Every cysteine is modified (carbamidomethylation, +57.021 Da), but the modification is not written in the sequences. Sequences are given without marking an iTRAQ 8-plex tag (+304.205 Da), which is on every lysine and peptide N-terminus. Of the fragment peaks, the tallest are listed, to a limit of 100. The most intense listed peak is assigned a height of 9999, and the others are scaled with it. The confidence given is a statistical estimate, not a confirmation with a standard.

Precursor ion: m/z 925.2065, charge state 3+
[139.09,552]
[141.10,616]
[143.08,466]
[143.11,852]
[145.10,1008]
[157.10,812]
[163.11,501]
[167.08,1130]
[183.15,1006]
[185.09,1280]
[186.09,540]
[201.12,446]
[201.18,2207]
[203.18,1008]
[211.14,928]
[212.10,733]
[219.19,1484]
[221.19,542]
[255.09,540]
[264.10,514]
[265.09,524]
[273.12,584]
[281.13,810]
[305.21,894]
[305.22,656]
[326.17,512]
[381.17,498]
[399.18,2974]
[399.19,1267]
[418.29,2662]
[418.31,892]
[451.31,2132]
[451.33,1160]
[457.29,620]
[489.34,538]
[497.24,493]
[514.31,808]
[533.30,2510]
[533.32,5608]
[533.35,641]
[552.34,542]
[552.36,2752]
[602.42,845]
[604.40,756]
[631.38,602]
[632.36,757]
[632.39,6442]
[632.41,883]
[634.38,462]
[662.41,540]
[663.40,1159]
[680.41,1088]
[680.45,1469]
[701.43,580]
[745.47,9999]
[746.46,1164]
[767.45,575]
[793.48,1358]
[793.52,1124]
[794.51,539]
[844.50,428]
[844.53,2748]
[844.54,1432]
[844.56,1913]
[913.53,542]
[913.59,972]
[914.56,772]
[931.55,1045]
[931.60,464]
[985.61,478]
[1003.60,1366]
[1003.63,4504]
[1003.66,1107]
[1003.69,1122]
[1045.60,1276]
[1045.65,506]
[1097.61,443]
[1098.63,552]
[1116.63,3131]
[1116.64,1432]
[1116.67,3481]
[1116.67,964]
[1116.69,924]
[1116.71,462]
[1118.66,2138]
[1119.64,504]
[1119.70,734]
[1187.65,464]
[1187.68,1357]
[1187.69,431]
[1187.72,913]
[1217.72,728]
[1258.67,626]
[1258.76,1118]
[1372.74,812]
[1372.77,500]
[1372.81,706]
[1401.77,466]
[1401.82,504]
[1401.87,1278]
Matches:
1. IDVIVSNAAANPSVDPILQTK | 99%
Modifications: only the fixed ones
Molecular formula: C109[13C]14H209N31[15N]2O38
Monoisotopic mass: 2772.5847 Da
Explained intensity: 46%
Backbone bonds with an ion: 16 of 20
Observed mass: 2772.598 Da
Stretches of unproven order: S6-N7, A10-N11, P12-S13, P16-I17
Annotation: 745.47 -> b4, 632.39 -> b3, 533.32 -> b2, 1003.63 -> y6, 1116.67 -> b8, 552.36 -> y2, 418.29 -> b1, 1118.66 -> y7, 451.31 -> y1, 844.54 -> b5, 185.09 -> internal PS, 1045.60 -> b7, 663.40 -> y3-NH3, 167.08 -> internal PS-H2O, 793.52 -> y4, 680.41 -> y3, 183.15 -> internal PI-CO, 211.14 -> internal PI, 157.10 -> internal PS-CO, 604.40 -> a3, 212.10 -> internal NP, 1217.72 -> y8, 1098.63 -> b8-H2O, 186.09 -> internal NA, 662.41 -> y3-H2O, 1401.82 -> y10, 1372.77 -> b11, 985.61 -> y6-H2O, 1187.69 -> b9

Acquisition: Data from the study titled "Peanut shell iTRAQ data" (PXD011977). organism=Arachis hypogaea. Sample details: run type: fraction series; material: shell; extract: high-pH reversed-phase peptide fraction; itraq channels: mixed treatment conditions. Protease for the digest: trypsin. The mass spectrometer used for acquisition was TripleTOF 5600.